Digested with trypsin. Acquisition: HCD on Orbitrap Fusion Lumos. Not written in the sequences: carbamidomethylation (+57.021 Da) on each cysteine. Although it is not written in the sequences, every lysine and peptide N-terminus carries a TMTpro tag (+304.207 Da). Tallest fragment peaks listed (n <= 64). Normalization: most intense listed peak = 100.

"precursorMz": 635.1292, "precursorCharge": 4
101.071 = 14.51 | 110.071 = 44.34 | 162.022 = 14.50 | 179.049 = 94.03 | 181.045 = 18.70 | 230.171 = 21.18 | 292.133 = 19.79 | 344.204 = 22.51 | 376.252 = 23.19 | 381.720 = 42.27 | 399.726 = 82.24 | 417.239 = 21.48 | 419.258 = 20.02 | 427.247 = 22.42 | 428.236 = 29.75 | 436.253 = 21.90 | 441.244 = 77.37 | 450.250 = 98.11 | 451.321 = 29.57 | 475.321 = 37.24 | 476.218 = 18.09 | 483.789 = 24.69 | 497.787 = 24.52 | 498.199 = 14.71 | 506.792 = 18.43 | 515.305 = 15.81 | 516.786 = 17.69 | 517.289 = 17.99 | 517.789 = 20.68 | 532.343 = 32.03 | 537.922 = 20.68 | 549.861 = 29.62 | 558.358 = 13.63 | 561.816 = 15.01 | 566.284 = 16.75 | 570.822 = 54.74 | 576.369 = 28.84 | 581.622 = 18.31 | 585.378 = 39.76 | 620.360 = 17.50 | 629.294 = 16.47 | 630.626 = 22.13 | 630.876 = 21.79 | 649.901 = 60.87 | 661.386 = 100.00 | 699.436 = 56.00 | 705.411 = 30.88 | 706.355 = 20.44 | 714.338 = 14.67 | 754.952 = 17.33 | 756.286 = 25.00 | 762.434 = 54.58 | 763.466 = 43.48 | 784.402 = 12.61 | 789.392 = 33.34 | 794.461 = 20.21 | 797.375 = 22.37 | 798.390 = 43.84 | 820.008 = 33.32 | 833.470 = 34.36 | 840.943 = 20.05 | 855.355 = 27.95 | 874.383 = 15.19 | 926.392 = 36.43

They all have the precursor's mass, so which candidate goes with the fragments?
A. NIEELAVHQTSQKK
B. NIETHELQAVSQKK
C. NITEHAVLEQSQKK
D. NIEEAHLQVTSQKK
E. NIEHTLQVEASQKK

Choice E (NIEHTLQVEASQKK). Compare the matched b and y ions: 5 for A, 8 for B, 7 for C, 5 for D and 15 for E.

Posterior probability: 99%
Annotation: b3 at 661.386; b5++ at 450.250; b4++ at 399.726; b5-H2O++ at 441.244; y6++ at 649.901; y7++ at 699.436; b7++ at 570.822; imm(H) at 110.071; y8++ at 763.466; y5++ at 585.378; y9++ at 820.008; b2 at 532.343; y4++ at 549.861; y1 at 451.321; y5-H2O++ at 576.369; b6-H2O++ at 497.787; p-H2O++++ at 630.626; p-NH3++++ at 630.876; b1 at 419.258; b6++ at 506.792; b8++ at 620.360; y8-NH3++ at 754.952; b7-H2O++ at 561.816; imm(Q) at 101.071